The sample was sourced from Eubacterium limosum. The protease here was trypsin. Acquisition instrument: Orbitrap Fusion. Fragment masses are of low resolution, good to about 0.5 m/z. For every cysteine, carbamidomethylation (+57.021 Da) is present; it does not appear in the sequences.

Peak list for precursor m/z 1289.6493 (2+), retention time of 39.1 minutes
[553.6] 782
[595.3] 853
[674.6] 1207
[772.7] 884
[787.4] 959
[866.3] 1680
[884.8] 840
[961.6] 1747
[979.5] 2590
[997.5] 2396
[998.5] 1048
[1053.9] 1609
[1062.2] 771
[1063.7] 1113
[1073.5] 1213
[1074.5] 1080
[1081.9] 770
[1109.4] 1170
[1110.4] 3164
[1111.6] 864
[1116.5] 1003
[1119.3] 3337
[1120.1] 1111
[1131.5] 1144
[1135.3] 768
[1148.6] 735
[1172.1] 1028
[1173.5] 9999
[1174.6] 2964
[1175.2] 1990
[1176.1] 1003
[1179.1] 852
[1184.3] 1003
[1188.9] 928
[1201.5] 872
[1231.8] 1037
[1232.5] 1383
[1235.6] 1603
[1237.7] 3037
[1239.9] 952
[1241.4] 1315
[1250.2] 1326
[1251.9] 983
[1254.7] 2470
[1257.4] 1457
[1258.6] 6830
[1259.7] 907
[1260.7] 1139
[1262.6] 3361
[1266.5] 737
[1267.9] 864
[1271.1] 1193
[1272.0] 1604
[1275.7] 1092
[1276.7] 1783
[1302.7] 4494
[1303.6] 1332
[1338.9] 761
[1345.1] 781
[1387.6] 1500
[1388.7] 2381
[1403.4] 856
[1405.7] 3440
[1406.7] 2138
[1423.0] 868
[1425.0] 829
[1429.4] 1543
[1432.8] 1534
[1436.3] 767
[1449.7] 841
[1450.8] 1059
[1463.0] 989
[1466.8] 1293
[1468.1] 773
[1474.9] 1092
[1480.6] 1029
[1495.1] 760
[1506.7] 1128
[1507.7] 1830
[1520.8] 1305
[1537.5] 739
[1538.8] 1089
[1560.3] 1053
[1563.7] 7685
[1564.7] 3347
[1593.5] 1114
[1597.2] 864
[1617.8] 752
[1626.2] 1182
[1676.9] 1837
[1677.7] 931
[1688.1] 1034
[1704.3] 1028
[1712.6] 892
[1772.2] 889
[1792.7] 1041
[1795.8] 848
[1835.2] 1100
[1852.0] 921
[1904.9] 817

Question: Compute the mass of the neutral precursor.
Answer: 2577.284 Da, i.e. (m/z − 1.00728) × 2.

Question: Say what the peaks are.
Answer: [(595.3, "b6-H2O"), (674.6, "y6"), (787.4, "y7"), (961.6, "y9"), (997.5, "b10-H2O"), (998.5, "b10-H2O 13C"), (1119.3, "y22 2+"), (1173.5, "y11"), (1174.6, "y11 13C"), (1258.6, "b13-H2O"), (1259.7, "b13-H2O 13C"), (1276.7, "b13"), (1302.7, "y12"), (1303.6, "y12 13C"), (1387.6, "b14-H2O"), (1405.7, "b14"), (1406.7, "b14 13C"), (1449.7, "y13"), (1506.7, "y14"), (1563.7, "y15"), (1564.7, "y15 13C"), (1617.8, "b16"), (1676.9, "y16"), (1677.7, "y16 13C"), (1904.9, "b19")]

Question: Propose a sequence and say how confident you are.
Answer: DIILGTDSSIGGFEPDSSITLDLGR (99%)

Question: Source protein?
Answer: Fibronectin type III domain-containing protein (PTZ04_04155, A0ABT5UKK7), residues 55 to 79 (other genes whose proteins hold it: 1).